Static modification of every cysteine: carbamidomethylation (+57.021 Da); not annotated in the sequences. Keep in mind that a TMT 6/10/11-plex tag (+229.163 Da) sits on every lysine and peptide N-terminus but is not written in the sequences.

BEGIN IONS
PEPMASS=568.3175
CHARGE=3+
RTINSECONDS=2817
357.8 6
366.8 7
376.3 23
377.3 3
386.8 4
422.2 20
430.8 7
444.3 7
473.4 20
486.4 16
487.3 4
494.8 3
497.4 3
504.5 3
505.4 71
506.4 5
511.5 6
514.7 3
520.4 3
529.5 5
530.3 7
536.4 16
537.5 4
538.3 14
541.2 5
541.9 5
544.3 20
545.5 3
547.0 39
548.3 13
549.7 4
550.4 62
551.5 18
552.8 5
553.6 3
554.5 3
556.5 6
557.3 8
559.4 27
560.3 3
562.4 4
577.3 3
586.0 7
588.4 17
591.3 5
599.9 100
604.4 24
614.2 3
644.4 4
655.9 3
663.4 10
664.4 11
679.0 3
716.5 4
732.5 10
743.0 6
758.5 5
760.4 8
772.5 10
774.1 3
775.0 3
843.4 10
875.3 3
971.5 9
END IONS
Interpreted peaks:
376.3  y_1 +K
505.4  y_2 +E
604.4  y_3 +V
732.5  y_4 +Q
430.8  y_5 2+ +Q
530.3  y_7 2+ +QA
529.5  b_3 +DAL
772.5  b_5 +DQ
386.8  b_5 2+
843.4  b_6 +A
971.5  b_7 +Q
486.4  b_7 2+
550.4  b_8 2+ +Q
599.9  b_9 2+ +V
664.4  b_10 2+ +E
377.3  y_1 iso1
506.4  y_2 iso1
Shortlist: {"DALDQAQQVEK": "99%"}
Calculated mass: 1701.9303 Da; Share of listed intensity explained: 50%; Protein match: CAP-Gly domain-containing linker protein 2 (CLIP2, Q9UDT6); Neutral mass: 1701.931 Da

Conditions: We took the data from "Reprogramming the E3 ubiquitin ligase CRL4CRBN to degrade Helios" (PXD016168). The material is from Homo sapiens. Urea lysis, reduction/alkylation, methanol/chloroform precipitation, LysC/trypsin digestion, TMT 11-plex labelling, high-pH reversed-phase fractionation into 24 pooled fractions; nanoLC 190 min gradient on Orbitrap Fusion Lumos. Sample conditions: run type: fraction series; strain: Jurkat; material: cells; health: T-cell acute lymphoblastic leukemia cell line; time: 4 hours; tmt channels: vehicle (DMSO) x3, ALV1 1 µM, ALV2 1 µM; fraction: 8. Cleaved with trypsin. Note that the data were acquired on Orbitrap Fusion Lumos with CID fragmentation. MS2 resolution: low (0.5 m/z tolerance).